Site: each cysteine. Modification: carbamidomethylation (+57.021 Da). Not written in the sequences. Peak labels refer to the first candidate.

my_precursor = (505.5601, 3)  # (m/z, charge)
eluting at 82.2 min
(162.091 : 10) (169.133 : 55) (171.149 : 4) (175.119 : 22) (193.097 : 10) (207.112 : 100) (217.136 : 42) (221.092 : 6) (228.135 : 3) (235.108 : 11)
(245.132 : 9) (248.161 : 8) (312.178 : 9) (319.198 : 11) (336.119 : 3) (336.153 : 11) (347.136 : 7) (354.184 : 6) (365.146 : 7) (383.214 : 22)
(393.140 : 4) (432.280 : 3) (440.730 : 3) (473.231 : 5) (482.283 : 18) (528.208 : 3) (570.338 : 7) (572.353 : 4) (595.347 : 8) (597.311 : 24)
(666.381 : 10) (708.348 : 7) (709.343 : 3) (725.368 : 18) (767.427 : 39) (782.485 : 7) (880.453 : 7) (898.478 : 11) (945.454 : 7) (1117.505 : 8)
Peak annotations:
- y1, 175.119
- y2, 312.178
- y3, 383.214
- y4, 482.283
- y5, 597.311
- y6, 725.368
- y8, 945.454
- y8++, 473.231
- y10, 1117.505
- b2, 235.108
- y6-NH3, 708.348
- y6-H2O++, 354.184
- a2, 207.112
- int(YG-CO), 193.097
- int(YG), 221.092
- int(YGD), 336.119
- int(YGDG), 393.140
Rank 1: SFYGDGYQDVAHR
Confidence in the match: 0.99
Modified residues: none; Formula: C67H91N19O22; Mass error: -0.1 ppm; Explained intensity: 51%; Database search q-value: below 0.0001; Species: Pseudomonas aeruginosa; Observed mass: 1513.658 Da
Probably mixed in: LMTAYIATK (2+, m/z 506.28): b2 245.132, y2 248.161, y3 319.198, y4 432.280, y5 595.347, y6 666.381, y7 767.427

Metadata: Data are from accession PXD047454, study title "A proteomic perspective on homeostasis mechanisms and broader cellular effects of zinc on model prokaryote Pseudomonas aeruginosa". Sample organism: Pseudomonas aeruginosa PAO1. The sample: material: cells; medium: M9 minimal medium; time: 16 h (mid-log phase). Proteolysis: trypsin. Instrument: Q Exactive.